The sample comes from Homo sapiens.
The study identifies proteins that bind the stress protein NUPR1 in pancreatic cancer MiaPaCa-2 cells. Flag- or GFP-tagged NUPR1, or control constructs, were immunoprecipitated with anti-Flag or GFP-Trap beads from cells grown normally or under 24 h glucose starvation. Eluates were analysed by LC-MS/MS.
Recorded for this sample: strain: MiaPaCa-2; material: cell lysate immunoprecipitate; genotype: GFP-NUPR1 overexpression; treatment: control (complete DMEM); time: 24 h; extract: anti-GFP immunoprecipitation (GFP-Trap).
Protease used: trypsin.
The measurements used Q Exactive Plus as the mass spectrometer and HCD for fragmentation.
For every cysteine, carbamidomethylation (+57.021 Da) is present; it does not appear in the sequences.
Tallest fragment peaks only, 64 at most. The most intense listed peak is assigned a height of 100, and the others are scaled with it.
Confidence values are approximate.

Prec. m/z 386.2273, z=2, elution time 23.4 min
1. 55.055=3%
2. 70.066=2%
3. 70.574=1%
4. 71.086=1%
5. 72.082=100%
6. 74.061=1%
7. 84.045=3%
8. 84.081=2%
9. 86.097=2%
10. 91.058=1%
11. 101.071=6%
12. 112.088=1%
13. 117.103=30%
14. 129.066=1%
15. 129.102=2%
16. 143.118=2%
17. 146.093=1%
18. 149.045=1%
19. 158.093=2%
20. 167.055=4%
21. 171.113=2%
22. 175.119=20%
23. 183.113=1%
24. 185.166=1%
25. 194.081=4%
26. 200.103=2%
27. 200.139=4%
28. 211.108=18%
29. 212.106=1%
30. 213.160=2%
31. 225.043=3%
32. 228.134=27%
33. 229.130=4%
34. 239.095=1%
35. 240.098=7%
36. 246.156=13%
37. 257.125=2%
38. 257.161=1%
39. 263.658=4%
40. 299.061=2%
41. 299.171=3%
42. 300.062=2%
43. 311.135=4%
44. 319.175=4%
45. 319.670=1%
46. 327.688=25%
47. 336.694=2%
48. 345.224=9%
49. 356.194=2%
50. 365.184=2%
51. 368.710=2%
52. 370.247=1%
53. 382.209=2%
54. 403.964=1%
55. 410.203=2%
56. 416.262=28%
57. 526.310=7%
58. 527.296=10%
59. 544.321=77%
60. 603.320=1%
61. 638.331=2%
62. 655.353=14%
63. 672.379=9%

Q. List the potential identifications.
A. VQQAVAR [0.99]

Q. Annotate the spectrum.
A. 72.082: imm. V; 84.045: imm. Q-NH3; 101.071: imm. Q; 112.088: imm. R-NH3; 143.118: int(AV-CO); 158.093: y1-NH3; 171.113: int(AV); 175.119: y1; 200.103: int(QA); 200.139: a2; 211.108: b2-NH3; 228.134: b2; 229.130: y2-NH3; 246.156: y2; 257.125: int(QQ); 299.171: int(QAV); 336.694: y6^2; 345.224: y3; 356.194: b3; 410.203: b4-NH3; 416.262: y4; 527.296: y5-NH3; 544.321: y5; 655.353: y6-NH3; 672.379: y6

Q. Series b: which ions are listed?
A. b2 and b3.

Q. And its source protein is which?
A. Pyridoxal phosphate homeostasis protein (PLPBP, O94903), residues 24 to 30.

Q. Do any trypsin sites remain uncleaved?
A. No, none.